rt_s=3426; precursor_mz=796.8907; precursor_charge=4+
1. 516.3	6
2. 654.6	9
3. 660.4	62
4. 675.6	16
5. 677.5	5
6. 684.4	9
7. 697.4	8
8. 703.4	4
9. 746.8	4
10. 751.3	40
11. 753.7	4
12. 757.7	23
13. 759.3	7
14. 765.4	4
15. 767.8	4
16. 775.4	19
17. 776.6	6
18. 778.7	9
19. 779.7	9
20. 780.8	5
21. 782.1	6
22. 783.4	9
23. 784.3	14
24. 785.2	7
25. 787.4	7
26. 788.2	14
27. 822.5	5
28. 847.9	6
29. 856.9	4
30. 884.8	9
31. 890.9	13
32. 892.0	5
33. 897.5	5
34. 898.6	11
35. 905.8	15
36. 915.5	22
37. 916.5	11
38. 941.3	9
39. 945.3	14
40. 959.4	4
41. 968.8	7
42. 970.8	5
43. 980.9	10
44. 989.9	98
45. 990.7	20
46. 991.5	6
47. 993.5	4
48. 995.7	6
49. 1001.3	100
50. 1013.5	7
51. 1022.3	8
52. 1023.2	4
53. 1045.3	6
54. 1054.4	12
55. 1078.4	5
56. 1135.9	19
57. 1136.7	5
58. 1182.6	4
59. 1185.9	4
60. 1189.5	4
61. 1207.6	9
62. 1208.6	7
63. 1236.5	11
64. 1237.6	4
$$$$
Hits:
- SPPAYQDGVYEPAGQDRPNPFTISEIAHK [0.99]
PTMs: none; Molecular formula: C142H210N38O46; Explained intensity: 52%; Cleavages seen: 11 of 28; Stretches of unproven order: S1-P2, P3-Y5, Q6-D7, G8-V9, G14-N19, P20-F21, T22-I23, S24-K29
Peak labels: 1001.3 y27+++ | 989.9 y18++ | 660.4 y18+++ | 757.7 y20+++ | 915.5 b9 | 1135.9 y20++ | 905.8 y16++ | 1054.4 y19++ | 898.6 y8 | 941.3 y17++ | 1207.6 b11 | 684.4 y6 | 1022.3 b19++ | 759.3 b7 | 1208.6 b11 iso1 | 516.3 b5 | 1078.4 b10 | 1189.5 b11-H2O

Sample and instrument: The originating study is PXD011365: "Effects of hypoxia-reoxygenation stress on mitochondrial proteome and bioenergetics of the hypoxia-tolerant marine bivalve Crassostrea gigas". Sample organism: Magallana gigas. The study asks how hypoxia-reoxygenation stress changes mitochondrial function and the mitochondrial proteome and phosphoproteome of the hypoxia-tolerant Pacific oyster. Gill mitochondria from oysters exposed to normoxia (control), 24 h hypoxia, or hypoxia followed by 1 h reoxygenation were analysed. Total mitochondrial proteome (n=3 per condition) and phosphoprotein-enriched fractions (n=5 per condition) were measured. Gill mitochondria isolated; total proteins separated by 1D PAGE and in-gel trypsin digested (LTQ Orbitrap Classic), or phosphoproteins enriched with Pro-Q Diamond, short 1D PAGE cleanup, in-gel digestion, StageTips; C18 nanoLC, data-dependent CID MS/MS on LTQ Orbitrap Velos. Conditions of this sample: material: gill mitochondria. enzyme=trypsin. The fragments were produced by CID. Expect fragment mass errors of up to 0.5 m/z.